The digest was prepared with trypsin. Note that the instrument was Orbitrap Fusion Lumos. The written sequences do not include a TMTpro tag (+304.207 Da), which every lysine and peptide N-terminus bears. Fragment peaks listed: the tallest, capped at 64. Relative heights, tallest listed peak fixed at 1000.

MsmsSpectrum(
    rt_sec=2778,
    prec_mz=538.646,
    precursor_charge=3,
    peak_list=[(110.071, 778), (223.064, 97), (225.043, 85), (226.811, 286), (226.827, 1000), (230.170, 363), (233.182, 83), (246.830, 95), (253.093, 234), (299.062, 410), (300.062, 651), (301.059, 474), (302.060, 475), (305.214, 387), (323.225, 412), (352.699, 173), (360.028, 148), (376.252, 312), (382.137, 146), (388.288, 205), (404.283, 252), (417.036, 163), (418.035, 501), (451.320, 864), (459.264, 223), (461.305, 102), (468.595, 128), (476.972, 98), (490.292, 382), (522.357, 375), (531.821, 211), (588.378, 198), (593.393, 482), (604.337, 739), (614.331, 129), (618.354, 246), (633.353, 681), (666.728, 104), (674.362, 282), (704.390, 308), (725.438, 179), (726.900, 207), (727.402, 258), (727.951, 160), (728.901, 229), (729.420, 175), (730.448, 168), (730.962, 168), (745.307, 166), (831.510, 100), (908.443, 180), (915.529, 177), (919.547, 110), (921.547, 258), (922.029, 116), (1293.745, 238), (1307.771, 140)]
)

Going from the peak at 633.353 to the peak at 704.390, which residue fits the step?
The distance between the peaks is 71.037, which fits the residue mass of alanine (A), 71.037.

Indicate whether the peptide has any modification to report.
Yes (oxidation on M5).

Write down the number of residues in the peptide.
Number of residues: 10.

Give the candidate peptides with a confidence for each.
AQEAM[Oxidation]GIAAK
Probability: 99%

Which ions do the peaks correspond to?
451.320,y1
633.353,b3
593.393,y3
305.214,intact tag
522.357,y2
376.252,b1
704.390,b4
908.443,b6

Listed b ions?
b1, b3, b4 and b6.

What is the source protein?
Ribosomal RNA small subunit methyltransferase A (rsmA, Q6MQ47), residues 11 to 20.

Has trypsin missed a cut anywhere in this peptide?
Count: 0.